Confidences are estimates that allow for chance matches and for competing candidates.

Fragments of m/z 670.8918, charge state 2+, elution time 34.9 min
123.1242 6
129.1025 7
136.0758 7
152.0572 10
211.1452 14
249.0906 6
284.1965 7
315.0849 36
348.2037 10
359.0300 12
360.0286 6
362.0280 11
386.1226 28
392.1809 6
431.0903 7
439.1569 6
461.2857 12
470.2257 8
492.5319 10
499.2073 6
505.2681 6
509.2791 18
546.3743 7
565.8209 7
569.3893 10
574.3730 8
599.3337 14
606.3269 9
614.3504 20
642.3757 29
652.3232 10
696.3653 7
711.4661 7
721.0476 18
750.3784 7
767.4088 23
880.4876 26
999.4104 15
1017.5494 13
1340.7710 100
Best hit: LPLHIASKKGNY
Certainty: 99%
Lower-ranked matches: -
Modified residues: none | Chemical formula: C62H101N17O16 | Monoisotopic mass: 1339.7612 Da | Precursor mass error: +5.8 ppm | Explained intensity: 49% | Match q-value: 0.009 | Species: Homo sapiens | Measured neutral mass: 1339.769 Da
Annotation:
  136.0758 immonium Y
  211.1452 b2
  348.2037 internal PLH
  461.2857 b4
  509.2791 y9++
  546.3743 a5
  565.8209 y10++
  574.3730 b5
  614.3504 y11++
  696.3653 y6
  750.3784 y7-NH3
  767.4088 y7
  880.4876 y8
  1017.5494 y9
  1340.7710 p

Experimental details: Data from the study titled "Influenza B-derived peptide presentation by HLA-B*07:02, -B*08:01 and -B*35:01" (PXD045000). The sample was sourced from Homo sapiens. Peptides analyzed as is, no protease digest. Recorded on Q Exactive.